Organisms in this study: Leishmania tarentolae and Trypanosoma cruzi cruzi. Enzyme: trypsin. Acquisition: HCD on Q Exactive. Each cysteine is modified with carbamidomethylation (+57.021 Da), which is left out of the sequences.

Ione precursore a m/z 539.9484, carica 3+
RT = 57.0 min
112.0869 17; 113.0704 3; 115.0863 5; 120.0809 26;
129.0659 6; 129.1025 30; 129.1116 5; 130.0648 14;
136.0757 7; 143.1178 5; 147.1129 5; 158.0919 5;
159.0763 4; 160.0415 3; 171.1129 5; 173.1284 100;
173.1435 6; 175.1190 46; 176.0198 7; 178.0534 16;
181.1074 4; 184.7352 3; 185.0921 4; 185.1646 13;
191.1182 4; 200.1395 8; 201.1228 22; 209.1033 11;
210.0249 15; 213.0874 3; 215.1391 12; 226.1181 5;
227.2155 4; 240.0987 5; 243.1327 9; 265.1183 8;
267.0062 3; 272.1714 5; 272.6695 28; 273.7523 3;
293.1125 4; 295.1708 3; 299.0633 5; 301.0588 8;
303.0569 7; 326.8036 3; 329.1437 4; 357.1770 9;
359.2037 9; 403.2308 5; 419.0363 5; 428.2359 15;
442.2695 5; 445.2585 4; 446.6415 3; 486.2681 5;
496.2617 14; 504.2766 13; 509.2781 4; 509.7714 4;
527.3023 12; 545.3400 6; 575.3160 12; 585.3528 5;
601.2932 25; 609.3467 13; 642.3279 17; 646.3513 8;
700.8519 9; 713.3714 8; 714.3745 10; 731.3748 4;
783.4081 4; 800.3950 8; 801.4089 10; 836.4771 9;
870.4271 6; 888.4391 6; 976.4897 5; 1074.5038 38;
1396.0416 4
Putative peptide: SIERDISSADVNRR
Match confidence: 0.99
Alternatives: none
Modified residues: none | Calculated mass: 1616.8230 Da | Error: +0.2 ppm | Cleavages seen: 9 of 13 | Protein: Uncharacterized protein (LtaPh_2501300, A0A640KIQ6) | Location: 363-376 | Residues whose order the peaks leave open: S1-I2, E3-R4, A9-D10, N12-R13
Labelled peaks: 175.1190 [y1], 445.2585 [y3], 272.6695 [y4^2+], 509.2781 [y9^2+], 201.1228 [b2], 486.2681 [b4], 601.2932 [b5], 714.3745 [b6], 801.4089 [b7], 888.4391 [b8], 1074.5038 [b10], 158.0919 [y1-17], 428.2359 [y3-17], 527.3023 [y4-17], 642.3279 [y5-17], 713.3714 [y6-17], 800.3950 [y7-17], 700.8519 [y12-17^2+], 783.4081 [b7-18], 870.4271 [b8-18], 173.1284 [a2], 159.0763 [int SA], 215.1391 [int IE-28], 243.1327 [int IE], 329.1437 [int DVN], 112.0869 [imm(R-17)], 129.1116 [imm(R)]